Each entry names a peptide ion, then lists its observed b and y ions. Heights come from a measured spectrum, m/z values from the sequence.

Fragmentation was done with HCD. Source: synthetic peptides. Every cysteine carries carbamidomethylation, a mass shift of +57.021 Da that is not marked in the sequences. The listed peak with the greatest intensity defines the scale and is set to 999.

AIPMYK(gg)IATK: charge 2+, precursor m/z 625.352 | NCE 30
(147.113, 20) [y1];
(185.128, 40) [b2];
(248.160, 30) [y2];
(319.198, 20) [y3];
(432.282, 20) [y4];
(533.292, 999) [y8^2];
(674.420, 30) [y5];
(818.423, 30) [b6];
(837.483, 130) [y6];
(968.523, 70) [y7];
(1065.576, 190) [y8]

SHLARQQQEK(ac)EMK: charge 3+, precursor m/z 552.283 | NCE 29
(147.113, 70) [y1];
(225.098, 460) [b2];
(278.153, 130) [y2];
(338.182, 90) [b3];
(407.196, 10) [y3];
(409.219, 10) [b4];
(475.252, 20) [b8^2];
(539.773, 30) [b9^2];
(577.301, 40) [y4];
(623.814, 40) [y9^2];
(624.826, 90) [b10^2];
(659.333, 370) [y10^2];
(689.347, 160) [b11^2];
(706.344, 20) [y5];
(715.875, 999) [y11^2];
(754.867, 20) [b12^2];
(784.404, 10) [y12^2];
(834.403, 20) [y6]

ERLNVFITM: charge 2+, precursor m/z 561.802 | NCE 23
(150.058, 260) [y1];
(251.106, 859) [y2];
(364.190, 60) [y3];
(380.211, 110) [b6^2];
(436.753, 130) [b7^2];
(487.277, 350) [b8^2];
(511.258, 50) [y4];
(513.278, 10) [b4];
(612.346, 140) [b5];
(759.415, 280) [b6];
(872.499, 999) [b7];
(973.547, 270) [b8]

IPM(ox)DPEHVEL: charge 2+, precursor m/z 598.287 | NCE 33
(132.102, 80) [y1];
(211.144, 80) [b2];
(261.145, 90) [y2];
(418.684, 410) [b7^2];
(468.218, 70) [b8^2];
(473.206, 100) [b4];
(497.272, 130) [y4];
(532.740, 190) [b9^2];
(541.745, 999) [y9^2];
(626.314, 10) [y5];
(699.302, 230) [b6];
(723.367, 220) [y6];
(836.361, 190) [b7];
(838.394, 190) [y7];
(935.429, 50) [b8];
(985.430, 210) [y8];
(1064.472, 20) [b9];
(1082.482, 130) [y9]

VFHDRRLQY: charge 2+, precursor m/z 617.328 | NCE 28
(182.081, 80) [y1];
(247.144, 50) [b2];
(368.217, 639) [y5^2];
(384.203, 120) [b3];
(406.220, 170) [b6^2];
(462.762, 90) [b7^2];
(494.260, 160) [y7^2];
(499.230, 679) [b4];
(526.791, 420) [b8^2];
(567.794, 90) [y8^2];
(579.325, 60) [y4];
(735.426, 999) [y5]